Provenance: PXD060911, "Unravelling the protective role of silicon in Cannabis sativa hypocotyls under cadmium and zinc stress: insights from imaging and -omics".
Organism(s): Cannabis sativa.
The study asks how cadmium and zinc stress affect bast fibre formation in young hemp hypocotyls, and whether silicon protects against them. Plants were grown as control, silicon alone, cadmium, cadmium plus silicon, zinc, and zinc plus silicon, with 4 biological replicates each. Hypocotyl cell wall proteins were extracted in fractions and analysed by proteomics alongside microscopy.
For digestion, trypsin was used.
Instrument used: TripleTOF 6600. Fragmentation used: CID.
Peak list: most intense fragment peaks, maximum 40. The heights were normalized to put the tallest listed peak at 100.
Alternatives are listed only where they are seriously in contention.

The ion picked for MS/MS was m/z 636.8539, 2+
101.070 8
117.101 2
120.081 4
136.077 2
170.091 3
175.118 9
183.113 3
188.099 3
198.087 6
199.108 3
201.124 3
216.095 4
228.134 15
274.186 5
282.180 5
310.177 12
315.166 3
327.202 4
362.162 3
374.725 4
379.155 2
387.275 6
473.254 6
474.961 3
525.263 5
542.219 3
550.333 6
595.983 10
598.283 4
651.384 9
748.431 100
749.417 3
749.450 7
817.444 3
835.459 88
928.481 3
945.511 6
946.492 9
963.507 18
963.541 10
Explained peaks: 175.118: y1; 274.186: y2; 387.275: y3; 550.333: y4; 651.384: y5; 748.431: y6; 374.725: y6^2; 835.459: y7; 963.541: y8; 310.177: b3; 525.263: b5; 817.444: y7-H2O; 945.511: y8-H2O; 946.492: y8-NH3; 473.254: y8-H2O^2; 183.113: a2; 282.180: a3; 198.087: int. QS-H2O; 199.108: int. PT; 216.095: int. QS; 228.134: int. VQ; 315.166: int. VQS; 327.202: int. VVQ; 101.070: Q immonium; 136.077: Y immonium
Rank 1: (pyro)-QVVQSPTYIVR
Estimated confidence: 0.99
Other contenders: nothing close
Modified residues: cyclisation to pyroglutamate on the N-terminus
Chemical formula: C58H93N15O17
Matched intensity: 83%
Observed mass: 1271.693 Da